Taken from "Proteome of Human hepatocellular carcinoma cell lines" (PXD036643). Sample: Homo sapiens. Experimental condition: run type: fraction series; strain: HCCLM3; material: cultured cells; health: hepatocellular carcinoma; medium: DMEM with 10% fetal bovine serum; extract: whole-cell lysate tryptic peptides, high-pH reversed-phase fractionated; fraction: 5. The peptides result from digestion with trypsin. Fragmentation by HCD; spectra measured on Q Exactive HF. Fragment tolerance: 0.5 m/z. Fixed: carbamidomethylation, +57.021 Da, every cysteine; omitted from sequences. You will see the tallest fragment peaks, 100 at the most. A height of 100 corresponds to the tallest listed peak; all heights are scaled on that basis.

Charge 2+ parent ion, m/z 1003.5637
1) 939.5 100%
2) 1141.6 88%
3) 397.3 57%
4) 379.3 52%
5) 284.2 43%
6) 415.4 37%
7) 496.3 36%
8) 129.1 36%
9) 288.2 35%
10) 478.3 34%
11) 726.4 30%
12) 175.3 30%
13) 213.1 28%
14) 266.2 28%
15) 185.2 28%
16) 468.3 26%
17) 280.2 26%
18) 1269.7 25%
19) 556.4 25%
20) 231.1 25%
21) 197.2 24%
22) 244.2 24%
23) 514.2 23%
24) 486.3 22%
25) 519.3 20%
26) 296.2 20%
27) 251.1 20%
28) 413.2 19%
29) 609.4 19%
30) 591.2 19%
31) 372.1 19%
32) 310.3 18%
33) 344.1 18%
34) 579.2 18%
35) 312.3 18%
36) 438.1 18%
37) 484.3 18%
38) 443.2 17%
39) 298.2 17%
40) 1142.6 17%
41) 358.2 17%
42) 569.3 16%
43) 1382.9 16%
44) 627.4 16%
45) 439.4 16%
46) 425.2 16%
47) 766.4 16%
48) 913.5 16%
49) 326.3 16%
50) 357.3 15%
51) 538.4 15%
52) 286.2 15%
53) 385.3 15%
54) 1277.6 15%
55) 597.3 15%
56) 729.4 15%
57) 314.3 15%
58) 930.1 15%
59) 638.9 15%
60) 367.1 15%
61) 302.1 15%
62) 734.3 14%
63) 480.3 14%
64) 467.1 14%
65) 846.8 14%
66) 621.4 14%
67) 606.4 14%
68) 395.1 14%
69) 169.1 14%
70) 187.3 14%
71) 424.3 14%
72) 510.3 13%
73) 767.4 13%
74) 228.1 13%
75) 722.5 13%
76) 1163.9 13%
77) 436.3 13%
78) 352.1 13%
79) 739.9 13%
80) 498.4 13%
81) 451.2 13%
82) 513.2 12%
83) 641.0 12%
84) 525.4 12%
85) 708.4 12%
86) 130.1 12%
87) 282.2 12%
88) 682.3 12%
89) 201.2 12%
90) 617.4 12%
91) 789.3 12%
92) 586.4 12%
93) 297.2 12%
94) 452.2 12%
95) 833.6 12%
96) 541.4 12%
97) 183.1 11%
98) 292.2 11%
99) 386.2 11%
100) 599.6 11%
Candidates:
- VPLSVQLKPEVSPTQDIR [almost certain]
Mods: none; Elemental formula: C89H152N24O28; Theoretical neutral mass: 2005.1208 Da; Share of listed intensity explained: 27%; Bond coverage: 10 of 17; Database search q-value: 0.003; Protein: RanBP-type and C3HC4-type zinc finger-containing protein 1 (RBCK1, Q9BYM8); Location: 39-56; Species: Homo sapiens
Ion assignments: y10 at 1141.6, b4 at 397.3, b4-18 at 379.3, b5 at 496.3, y2 at 288.2, b5-18 at 478.3, y1 at 175.3, a5 at 468.3, y11 at 1269.7, b2 at 197.2, b3 at 310.3, y10 isotope at 1142.6, y12 at 1382.9, y3-18 at 385.3, y6 at 729.4, b6-18 at 606.4, a2 at 169.1, a3 at 282.2, b3-18 at 292.2